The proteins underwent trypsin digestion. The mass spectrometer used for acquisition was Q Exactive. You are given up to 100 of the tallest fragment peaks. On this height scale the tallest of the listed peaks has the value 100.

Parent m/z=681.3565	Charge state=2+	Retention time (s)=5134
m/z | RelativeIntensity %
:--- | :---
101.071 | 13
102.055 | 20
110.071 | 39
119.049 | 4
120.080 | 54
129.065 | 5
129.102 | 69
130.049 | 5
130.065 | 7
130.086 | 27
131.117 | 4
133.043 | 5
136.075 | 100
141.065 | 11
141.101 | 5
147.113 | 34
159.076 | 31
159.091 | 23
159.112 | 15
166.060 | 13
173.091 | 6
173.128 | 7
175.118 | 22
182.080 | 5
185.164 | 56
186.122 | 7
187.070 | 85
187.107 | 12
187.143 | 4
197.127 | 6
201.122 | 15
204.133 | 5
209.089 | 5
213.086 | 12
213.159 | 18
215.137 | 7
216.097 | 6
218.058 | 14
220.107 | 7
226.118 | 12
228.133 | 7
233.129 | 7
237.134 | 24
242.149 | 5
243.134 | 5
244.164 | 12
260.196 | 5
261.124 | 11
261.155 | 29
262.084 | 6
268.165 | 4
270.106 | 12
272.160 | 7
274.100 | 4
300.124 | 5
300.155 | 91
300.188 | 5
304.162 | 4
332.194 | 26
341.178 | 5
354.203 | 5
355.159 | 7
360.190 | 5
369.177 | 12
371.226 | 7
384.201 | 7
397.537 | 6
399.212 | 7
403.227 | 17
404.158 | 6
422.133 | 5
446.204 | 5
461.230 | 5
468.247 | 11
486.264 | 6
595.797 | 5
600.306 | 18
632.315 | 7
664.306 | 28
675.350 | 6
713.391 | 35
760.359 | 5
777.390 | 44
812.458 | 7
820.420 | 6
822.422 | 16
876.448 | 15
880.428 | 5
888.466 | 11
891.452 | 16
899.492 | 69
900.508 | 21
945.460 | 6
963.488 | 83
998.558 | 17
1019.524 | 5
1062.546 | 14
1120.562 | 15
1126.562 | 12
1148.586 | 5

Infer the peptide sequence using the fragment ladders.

At charge 2+, a precursor m/z of 681.3565 gives a neutral mass of 1360.698 Da.

y series, reading in from the C-terminus, initial value water plus a proton (19.018):
y1 147.113: +128.095 = K
y2 204.133: +57.020 = G
y3 261.155: +57.022 = G
y4 332.194: +71.039 = A
y5 403.227: +71.033 = A
y7 664.306: +261.079 = a mass that would fit C(+57.02) + T, or M(+15.99) + N
y8 777.390: +113.084 = L/I
y9 876.448: +99.058 = V
y10 963.488: +87.040 = S
y11 1062.546: +99.058 = V
From the final y ion to the full peptide (MH+): 299.16 = a mass that would fit L/I + W

b ions in order from the N-terminus, measured from a proton (1.007):
b 187.070: +186.063 = a mass that would fit W, or A + D, or E + G
b 300.155: +113.085 = L/I

The steps fix [gap 186.063]LVSVL[gap 261.079]AAGGK, where a mass stands for residues that they leave open. Each L may be isoleucine.

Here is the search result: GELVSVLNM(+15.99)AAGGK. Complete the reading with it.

The gap of 186.063 is GE, calculated 186.064.
The gap of 261.079 is NM(+15.99), calculated 261.078.
Whole peptide: calculated 1360.702 Da, measured 1360.698.

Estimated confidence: near certain, 99%
Peak annotations: 102.055 [imm E], 129.102 [y1-H2O], 130.086 [y1-NH3], 147.113 [y1], 159.076 [a2], 186.122 [y2-H2O], 187.070 [b2], 187.107 [y2-NH3], 204.133 [y2], 261.155 [y3], 272.160 [a3], 300.155 [b3], 300.188 [int LVS], 332.194 [y4], 403.227 [y5], 404.158 [int NM(+15.99)AA], 446.204 [int LNM(+15.99)A], 468.247 [b5-H2O], 486.264 [y6-CH4SO], 600.306 [y7-CH4SO], 664.306 [y7], 713.391 [y8-CH4SO], 760.359 [y8-NH3], 777.390 [y8], 812.458 [y9-CH4SO], 876.448 [y9], 899.492 [y10-CH4SO], 963.488 [y10], 998.558 [y11-CH4SO], 1062.546 [y11]